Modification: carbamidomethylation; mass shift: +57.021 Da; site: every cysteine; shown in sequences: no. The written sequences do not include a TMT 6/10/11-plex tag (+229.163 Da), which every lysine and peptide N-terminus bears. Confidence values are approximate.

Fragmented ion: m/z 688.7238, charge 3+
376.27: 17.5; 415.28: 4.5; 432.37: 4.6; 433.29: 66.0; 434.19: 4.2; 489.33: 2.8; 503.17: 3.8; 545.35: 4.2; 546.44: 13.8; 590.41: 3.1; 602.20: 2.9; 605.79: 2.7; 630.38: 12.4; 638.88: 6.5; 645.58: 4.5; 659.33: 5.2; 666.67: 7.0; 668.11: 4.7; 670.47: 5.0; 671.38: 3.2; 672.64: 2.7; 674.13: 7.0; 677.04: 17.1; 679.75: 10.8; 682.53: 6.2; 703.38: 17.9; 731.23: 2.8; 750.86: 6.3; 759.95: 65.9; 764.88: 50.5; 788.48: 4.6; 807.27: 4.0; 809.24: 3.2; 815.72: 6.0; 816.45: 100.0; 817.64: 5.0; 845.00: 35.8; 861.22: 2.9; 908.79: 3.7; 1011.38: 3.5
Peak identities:
376.27 → y1+
433.29 → y2+
546.44 → y3+
788.48 → y5+
590.41 → b4+
638.88 → b12++
703.38 → b13++
759.95 → b14++
816.45 → b15++
845.00 → b16++
415.28 → y2-H2O+
750.86 → b14-H2O++
434.19 → y2+ 13C
Interpretation: SSVSSPSSGSLAELLGK (confidence 99%)
Explained intensity: 65% | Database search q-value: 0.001 | Observed mass: 2063.150 Da | Cleavage: one end was not made by the enzyme | Residues whose order the peaks leave open: S1-S4, S5-A12

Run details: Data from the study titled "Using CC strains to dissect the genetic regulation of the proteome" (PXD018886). The origin of the sample is Mus musculus. Liver proteomes from male and female mice of 58 Collaborative Cross inbred strains were profiled to study genetic and sex regulation of protein abundance and map protein QTLs. Samples were multiplexed in twelve TMT11plex sets with a pooled reference channel, each fractionated before LC-MS/MS. The proteins underwent trypsin digestion. Acquired on Orbitrap Fusion Lumos with CID. The fragment scans are low resolution (about ±0.5 m/z).